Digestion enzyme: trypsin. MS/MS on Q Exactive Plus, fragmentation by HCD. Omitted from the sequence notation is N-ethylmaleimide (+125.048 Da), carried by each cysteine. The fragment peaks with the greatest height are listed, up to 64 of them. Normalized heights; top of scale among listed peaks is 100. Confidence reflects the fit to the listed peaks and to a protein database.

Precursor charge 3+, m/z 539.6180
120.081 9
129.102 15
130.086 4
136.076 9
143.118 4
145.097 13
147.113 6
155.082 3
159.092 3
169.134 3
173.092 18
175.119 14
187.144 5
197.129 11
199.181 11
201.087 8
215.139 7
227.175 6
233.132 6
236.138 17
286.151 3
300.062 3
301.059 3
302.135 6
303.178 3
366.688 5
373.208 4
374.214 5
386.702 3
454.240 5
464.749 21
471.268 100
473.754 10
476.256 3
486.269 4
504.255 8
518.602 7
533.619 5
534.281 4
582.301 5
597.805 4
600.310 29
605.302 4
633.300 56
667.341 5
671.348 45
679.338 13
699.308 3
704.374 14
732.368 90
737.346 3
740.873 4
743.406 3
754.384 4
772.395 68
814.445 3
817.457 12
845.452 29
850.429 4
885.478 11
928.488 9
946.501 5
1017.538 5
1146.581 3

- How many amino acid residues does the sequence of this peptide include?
  Peptide length = 14 residues.

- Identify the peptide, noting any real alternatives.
  RFAEEVITAEPAQR
How sure: confident, 99%

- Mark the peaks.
  175.119 [y(1)], 303.178 [y(2)], 374.214 [y(3)], 471.268 [y(4)], 236.138 [y(4)²⁺], 600.310 [y(5)], 671.348 [y(6)], 772.395 [y(7)], 386.702 [y(7)²⁺], 885.478 [y(8)], 504.255 [b(4)], 633.300 [b(5)], 732.368 [b(6)], 366.688 [b(6)²⁺], 845.452 [b(7)], 946.501 [b(8)], 473.754 [b(8)²⁺], 1017.538 [b(9)], 1146.581 [b(10)], 286.151 [y(2)-NH3], 454.240 [y(4)-NH3], 582.301 [y(5)-H2O], 754.384 [y(7)-H2O], 928.488 [b(8)-H2O], 464.749 [b(8)-H2O²⁺], 605.302 [a(5)], 704.374 [a(6)], 817.457 [a(7)], 533.619 [precursor-H2O³⁺], 145.097 [internal TA-CO], 155.082 [internal TA-H2O], 173.092 [internal TA], 187.144 [internal IT-CO], 197.129 [internal IT-H2O], 201.087 [internal AE], 215.139 [internal IT], 302.135 [internal TAE], 120.081 [immonium F]

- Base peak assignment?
  m/z 471.268 is assigned as y(4), that is, the last 4 residues (PAQR), charge 1+.